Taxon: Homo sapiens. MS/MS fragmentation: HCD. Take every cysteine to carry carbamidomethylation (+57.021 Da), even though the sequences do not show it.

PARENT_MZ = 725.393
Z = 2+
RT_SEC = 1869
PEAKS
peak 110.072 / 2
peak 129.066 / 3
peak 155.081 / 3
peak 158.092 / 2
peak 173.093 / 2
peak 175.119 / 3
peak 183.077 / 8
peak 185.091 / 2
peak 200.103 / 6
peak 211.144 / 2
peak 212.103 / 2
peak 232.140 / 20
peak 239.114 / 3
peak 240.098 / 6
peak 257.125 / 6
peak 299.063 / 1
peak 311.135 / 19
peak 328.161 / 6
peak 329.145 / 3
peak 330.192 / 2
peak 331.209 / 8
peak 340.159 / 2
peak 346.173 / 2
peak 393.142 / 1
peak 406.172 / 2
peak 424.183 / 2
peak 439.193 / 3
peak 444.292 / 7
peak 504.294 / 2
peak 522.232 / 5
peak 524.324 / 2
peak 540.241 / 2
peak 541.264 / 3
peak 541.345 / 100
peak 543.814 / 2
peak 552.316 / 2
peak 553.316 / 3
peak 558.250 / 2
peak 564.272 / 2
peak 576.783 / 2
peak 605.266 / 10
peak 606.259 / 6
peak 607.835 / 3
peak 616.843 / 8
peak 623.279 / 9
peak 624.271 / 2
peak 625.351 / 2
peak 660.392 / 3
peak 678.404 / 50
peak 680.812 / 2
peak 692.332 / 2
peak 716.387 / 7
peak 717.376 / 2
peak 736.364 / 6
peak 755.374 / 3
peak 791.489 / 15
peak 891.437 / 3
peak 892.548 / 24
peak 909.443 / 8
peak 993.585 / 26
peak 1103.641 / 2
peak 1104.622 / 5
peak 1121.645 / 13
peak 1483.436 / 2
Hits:
1. EAQQTTLHPLVGR - almost certain
Mods: none
Molecular formula: C62H104N20O20
Intensity explained: 74%
Species: Homo sapiens
Order taken from the database: E1-A2
Annotated peaks: 110.072 H immonium, 158.092 y1-NH3, 173.093 a2, 175.119 y1, 183.077 b2-H2O, 200.103 internal AQ, 211.144 internal PL, 232.140 y2, 257.125 internal QQ, 311.135 b3-H2O, 328.161 internal AQQ, 329.145 b3, 331.209 y3, 439.193 b4-H2O, 444.292 y4, 524.324 y5-NH3, 540.241 b5-H2O, 541.345 y5, 552.316 y10-H2O^2, 558.250 b5, 616.843 y11-NH3^2, 625.351 y11^2, 678.404 y6, 716.387 precursor-H2O^2, 791.489 y7, 891.437 b8-H2O, 909.443 b8, 993.585 y9, 1103.641 y10-H2O, 1104.622 y10-NH3, 1121.645 y10